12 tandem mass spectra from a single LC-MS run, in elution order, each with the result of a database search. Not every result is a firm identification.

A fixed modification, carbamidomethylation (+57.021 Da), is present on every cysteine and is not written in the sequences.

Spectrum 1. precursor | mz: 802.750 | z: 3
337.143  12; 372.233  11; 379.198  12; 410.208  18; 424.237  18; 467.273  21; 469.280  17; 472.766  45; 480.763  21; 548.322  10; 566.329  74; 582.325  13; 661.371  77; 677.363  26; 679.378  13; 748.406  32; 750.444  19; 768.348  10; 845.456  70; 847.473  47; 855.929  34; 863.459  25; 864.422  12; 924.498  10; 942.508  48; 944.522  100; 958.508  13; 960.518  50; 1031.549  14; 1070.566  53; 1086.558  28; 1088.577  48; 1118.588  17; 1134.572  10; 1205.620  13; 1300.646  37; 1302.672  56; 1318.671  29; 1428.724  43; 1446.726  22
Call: unassigned

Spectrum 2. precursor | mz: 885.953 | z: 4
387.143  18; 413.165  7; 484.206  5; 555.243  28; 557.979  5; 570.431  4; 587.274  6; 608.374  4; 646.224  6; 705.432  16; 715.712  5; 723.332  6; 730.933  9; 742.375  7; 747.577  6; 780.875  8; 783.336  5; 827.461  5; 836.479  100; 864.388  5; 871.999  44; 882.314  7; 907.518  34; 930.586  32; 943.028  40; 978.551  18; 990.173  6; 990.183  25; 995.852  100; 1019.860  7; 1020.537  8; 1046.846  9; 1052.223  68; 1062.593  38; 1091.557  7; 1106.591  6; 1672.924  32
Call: unknown

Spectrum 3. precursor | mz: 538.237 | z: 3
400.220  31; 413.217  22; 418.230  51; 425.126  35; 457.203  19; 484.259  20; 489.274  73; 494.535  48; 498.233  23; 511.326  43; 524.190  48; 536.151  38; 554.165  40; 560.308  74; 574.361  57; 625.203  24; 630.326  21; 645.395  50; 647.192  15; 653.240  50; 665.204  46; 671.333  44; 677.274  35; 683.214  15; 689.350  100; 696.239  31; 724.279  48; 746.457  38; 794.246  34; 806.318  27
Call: LQEEEAAEEAAEAAK and an aluminium ion in place of three protons (+23.958 Da), position not fixed by the fragments
Probability: 0.90
Marked peaks: {"y4-H2O": 400.22, "y4": 418.23, "y5": 489.27, "b4": 524.19, "y6": 560.31, "b5": 653.24, "y7-H2O": 671.33, "y13-H2O++": 677.27, "y7": 689.35, "b6": 724.28}

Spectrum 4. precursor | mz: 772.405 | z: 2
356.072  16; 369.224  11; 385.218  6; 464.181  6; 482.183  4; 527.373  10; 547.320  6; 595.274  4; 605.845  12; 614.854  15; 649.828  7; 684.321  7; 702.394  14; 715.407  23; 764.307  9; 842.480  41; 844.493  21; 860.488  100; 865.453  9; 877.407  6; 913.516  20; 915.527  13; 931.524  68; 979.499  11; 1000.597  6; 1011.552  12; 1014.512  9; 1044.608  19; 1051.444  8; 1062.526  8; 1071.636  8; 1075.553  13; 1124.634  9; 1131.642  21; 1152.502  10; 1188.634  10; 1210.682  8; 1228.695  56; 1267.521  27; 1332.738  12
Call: EGEPSIAP[Oxidation]SLTLTGR
Probability: 0.40
Could also be: other [0.60]
Marked peaks: {"y5": 547.32, "b6-H2O": 595.27, "y12-H2O++": 605.85, "y12++": 614.85, "b7": 684.32, "y8-H2O": 842.48, "y8": 860.49, "y9-H2O": 913.52, "y9": 931.52, "y10": 1044.61, "y11": 1131.64, "y12-H2O": 1210.68, "y12": 1228.70}

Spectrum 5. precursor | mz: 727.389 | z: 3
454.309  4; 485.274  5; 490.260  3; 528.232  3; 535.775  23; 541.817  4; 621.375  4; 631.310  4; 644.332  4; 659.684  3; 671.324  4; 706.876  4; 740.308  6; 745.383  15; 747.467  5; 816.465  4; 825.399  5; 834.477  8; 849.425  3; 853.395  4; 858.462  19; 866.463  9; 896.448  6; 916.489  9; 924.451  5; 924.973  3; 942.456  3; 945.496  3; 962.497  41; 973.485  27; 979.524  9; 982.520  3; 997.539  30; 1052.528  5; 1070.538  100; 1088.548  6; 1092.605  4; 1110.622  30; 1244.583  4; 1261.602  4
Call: KKFETLSYLPDLTD[Dehydrated]SELAK
Probability: 0.25
Could also be: KKFETLSYLPDLTDS[Dehydrated]ELAK [0.10]; other [0.65]
Same sequence; the site is what is uncertain.
Marked peaks, taking the likeliest candidate: {"b8-H2O++": 490.26, "y10++": 535.78, "y6": 644.33, "y7": 745.38, "b7-H2O": 816.47, "b7": 834.48, "y8": 858.46, "y17++": 962.50, "y9": 973.49, "b8-H2O": 979.52, "b8": 997.54, "y10-H2O": 1052.53, "y10": 1070.54, "b9-H2O": 1092.61, "b9": 1110.62}

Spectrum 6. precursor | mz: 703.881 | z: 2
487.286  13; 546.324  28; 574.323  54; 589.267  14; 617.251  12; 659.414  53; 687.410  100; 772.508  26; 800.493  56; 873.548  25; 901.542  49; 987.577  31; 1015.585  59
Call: YDLNTIISSK[Formyl]PK
Probability: 0.65
Could also be: YDLNTIISS[Formyl]KPK [0.15]; other [0.20]
Same sequence; the site is what is uncertain.
Marked peaks, taking the likeliest candidate: {"y4": 487.29, "y5": 574.32, "b5-H2O": 589.27, "y6": 687.41, "y7": 800.49, "y8": 901.54, "y9": 1015.59}

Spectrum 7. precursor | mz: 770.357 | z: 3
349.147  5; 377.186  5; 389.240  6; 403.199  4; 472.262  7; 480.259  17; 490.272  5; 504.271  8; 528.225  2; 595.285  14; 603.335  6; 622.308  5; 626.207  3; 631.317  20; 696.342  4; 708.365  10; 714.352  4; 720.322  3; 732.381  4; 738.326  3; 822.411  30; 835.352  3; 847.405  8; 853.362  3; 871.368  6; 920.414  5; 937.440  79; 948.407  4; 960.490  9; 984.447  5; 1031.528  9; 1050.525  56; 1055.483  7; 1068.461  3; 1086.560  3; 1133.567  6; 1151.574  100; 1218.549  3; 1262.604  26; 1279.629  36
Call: VNYANISTNNYALDEVEEVK + an aluminium ion in place of three protons (+23.958 Da) (site open)
Probability: 0.40
Could also be: other [0.60]
Marked peaks: {"b3": 377.19, "y4": 504.27, "y5": 603.34, "y6": 732.38, "y7-H2O": 853.36, "y7": 871.37, "y8": 984.45, "y9": 1055.48, "y10": 1218.55}

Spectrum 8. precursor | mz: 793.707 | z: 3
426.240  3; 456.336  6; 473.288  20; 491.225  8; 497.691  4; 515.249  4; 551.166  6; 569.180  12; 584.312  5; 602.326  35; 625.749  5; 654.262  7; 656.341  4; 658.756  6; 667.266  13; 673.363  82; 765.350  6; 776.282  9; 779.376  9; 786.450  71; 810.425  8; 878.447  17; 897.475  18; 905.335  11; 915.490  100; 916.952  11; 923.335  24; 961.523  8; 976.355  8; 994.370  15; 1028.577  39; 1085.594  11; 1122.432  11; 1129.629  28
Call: NSDIDPQEAQQTLEIAEANLR + an aluminium ion in place of three protons (+23.958 Da) (site open)
Probability: 0.90
Source protein: ATP synthase epsilon chain, chloroplastic (atpE, P09468)
Protein positions: 84-104
Marked peaks: {"y4": 473.29, "b5-H2O": 551.17, "b5": 569.18, "y5-H2O": 584.31, "y5": 602.33, "y6-NH3": 656.34, "y6": 673.36, "b7-H2O": 776.28, "y7": 786.45, "y8-H2O": 897.48, "y8": 915.49, "b8": 923.34, "b9-H2O": 976.36, "b9": 994.37, "y9": 1028.58, "b10": 1122.43, "y10": 1129.63}

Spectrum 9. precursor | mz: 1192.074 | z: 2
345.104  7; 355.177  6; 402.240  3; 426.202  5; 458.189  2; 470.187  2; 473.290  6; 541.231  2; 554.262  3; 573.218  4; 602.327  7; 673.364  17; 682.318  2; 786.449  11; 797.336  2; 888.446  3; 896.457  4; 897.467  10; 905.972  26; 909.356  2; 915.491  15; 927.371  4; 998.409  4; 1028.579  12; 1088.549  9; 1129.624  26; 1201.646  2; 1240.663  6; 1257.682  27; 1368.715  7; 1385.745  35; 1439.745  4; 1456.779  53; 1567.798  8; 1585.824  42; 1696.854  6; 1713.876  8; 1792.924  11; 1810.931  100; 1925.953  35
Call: [Formyl]-NSDIDPQEAQQTLEIAEANLR
Probability: 0.50
Could also be: NS[Formyl]DIDPQEAQQTLEIAEANLR [0.35]; other [0.15]
Same sequence; the site is what is uncertain.
Source protein: ATP synthase epsilon chain, chloroplastic (atpE, P09468)
Protein positions: 84-104
Marked peaks, taking the likeliest candidate: {"b3": 345.10, "int PQEA": 426.20, "b4": 458.19, "int DPQE": 470.19, "int PQEAQ": 554.26, "b5": 573.22, "y5": 602.33, "y6": 673.36, "int PQEAQQ": 682.32, "y7": 786.45, "y16++": 905.97, "b8-H2O": 909.36, "y8": 915.49, "b8": 927.37, "b9": 998.41, "y9": 1028.58, "y10": 1129.62, "y11-NH3": 1240.66, "y11": 1257.68, "y12-NH3": 1368.72, "y12": 1385.75, "y13-NH3": 1439.75, "y13": 1456.78, "y14-H2O": 1567.80, "y14": 1585.82, "y15-NH3": 1696.85, "y15": 1713.88, "y16-H2O": 1792.92, "y16": 1810.93, "y17": 1925.95}

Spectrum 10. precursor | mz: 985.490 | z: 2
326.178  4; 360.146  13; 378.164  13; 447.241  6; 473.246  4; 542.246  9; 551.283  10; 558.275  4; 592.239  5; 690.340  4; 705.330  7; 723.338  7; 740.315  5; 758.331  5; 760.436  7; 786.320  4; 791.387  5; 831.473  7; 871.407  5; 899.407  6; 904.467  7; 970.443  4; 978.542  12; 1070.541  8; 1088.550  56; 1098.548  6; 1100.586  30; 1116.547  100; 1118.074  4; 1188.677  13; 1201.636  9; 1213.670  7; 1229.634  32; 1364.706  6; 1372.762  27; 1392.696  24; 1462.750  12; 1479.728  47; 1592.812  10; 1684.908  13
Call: FETLSYLPDLTDS[Formyl]ELAK
Probability: 0.70
Could also be: FETLSYLPDLT[Formyl]DSELAK [0.15]; other [0.15]
Same sequence; the site is what is uncertain.
Marked peaks, taking the likeliest candidate: {"b3": 378.16, "b4-H2O": 473.25, "int PDLTD": 542.25, "y5-NH3": 558.28, "y6": 690.34, "b6-H2O": 723.34, "y7": 791.39, "y8": 904.47, "y10": 1116.55, "y11": 1229.63, "y12": 1392.70, "y13": 1479.73, "y14": 1592.81}

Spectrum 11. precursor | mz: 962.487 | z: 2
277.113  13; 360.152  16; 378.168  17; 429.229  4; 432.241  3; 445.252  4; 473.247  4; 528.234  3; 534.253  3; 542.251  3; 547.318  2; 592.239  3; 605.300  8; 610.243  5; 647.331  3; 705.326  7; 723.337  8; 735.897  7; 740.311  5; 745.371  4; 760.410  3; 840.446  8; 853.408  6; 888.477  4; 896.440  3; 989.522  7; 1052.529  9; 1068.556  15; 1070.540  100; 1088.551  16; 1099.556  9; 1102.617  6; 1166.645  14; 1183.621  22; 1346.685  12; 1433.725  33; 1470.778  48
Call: FETLSYLPDLTD[Dehydrated]SELAK
Probability: 0.65
Could also be: FETLSYLPDLT[Dehydrated]DSELAK [0.15]; FETLSYLPDLTDS[Dehydrated]ELAK [0.05]; other [0.15]
Same sequence; the site is what is uncertain.
Marked peaks, taking the likeliest candidate: {"b2": 277.11, "b3-H2O": 360.15, "b3": 378.17, "b4-H2O": 473.25, "y5": 547.32, "b6-H2O": 723.34, "y7": 745.37, "y8-H2O": 840.45, "y10-H2O": 1052.53, "y10": 1070.54, "y11": 1183.62, "y12": 1346.69, "y13": 1433.73}

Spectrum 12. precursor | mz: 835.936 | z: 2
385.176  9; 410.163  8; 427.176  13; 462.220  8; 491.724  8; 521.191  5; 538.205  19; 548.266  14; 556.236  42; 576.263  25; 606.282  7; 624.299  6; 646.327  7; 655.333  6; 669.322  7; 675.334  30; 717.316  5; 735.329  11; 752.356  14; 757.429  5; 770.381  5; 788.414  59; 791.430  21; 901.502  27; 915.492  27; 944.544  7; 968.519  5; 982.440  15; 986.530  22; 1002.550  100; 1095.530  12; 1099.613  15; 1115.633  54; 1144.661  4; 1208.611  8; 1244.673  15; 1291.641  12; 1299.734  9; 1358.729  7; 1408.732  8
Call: [Formyl]-IGNNEITILVNDAEK
Probability: 0.75
Could also be: other [0.25]
Marked peaks: {"b4-NH3": 410.16, "y4": 462.22, "b5": 556.24, "y5": 576.26, "b6": 669.32, "y6": 675.33, "b7-H2O": 752.36, "b7": 770.38, "y7": 788.41, "y8": 901.50, "y9": 1002.55, "y10": 1115.63, "y11": 1244.67, "y12": 1358.73}

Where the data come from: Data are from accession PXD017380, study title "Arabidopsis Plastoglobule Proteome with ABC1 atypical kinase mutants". The origin of the sample is Arabidopsis thaliana. Thylakoids pelleted from leaf homogenate; plastoglobules released by sonication and floated on sucrose, lyophilized; SDS-PAGE, lanes cut into 7 or 9 slices, in-gel trypsin digestion; label-free nano-LC-MS/MS on Q Exactive. Recorded for this sample: strain: Col-0; time: 2.5 weeks growth; medium: soil, 16 hour photoperiod. Proteins were subjected to digestion with trypsin. Note that the instrument was Q Exactive.